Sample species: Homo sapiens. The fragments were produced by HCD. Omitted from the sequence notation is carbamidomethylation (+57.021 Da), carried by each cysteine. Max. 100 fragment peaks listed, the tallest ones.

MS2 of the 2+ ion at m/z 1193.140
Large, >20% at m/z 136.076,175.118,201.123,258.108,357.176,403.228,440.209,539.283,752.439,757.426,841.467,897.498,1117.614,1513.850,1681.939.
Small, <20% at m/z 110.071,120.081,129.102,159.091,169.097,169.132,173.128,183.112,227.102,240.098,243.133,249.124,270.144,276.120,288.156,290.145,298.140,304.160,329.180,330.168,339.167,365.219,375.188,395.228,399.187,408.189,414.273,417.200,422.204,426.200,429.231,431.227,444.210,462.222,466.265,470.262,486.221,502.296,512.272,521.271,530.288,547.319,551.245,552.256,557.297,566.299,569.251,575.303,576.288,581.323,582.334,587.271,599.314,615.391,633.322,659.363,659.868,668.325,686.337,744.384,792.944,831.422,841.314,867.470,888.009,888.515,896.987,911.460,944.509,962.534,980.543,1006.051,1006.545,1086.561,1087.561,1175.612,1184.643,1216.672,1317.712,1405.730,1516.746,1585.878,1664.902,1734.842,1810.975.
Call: SSTVSLEPAPVTVHIDHLVVER
Probability correct: 99%
Modifications: none
Chemical formula: C105H173N29O34
Theoretical neutral mass: 2384.2700 Da
Intensity explained: 66%
Labelled peaks: 110.07 [imm. H], 169.10 [internal PA], 173.13 [internal TV-CO], 175.12 [y1], 183.11 [internal TV-H2O], 201.12 [internal TV], 227.10 [internal EP], 243.13 [internal LE], 258.11 [b3-H2O], 270.14 [internal STV-H2O], 276.12 [b3], 288.16 [internal STV], 298.14 [internal EPA], 304.16 [y2], 330.17 [internal SLE], 357.18 [b4-H2O], 365.22 [internal PAPV], 375.19 [b4], 403.23 [y3], 429.23 [internal VSLE], 444.21 [b5-H2O], 462.22 [b5], 466.27 [internal PAPVT], 502.30 [y4], 557.30 [b6-H2O], 575.30 [b6], 615.39 [y5], 659.36 [y11(2+)], 659.87 [y11(2+) M+1], 686.34 [b7-H2O], 752.44 [y6], 757.43 [y13(2+)], 792.94 [y14(2+)], 841.47 [y15(2+)], 867.47 [y7], 896.99 [y16-H2O(2+)], 962.53 [y17(2+)], 980.54 [y8], 1006.05 [y18(2+)], 1006.55 [y18(2+) M+1], 1117.61 [y9], 1184.64 [parent-NH3(2+)], 1216.67 [y10], 1317.71 [y11], 1405.73 [b14], 1513.85 [y13], 1664.90 [y15-NH3], 1681.94 [y15], 1810.98 [y16]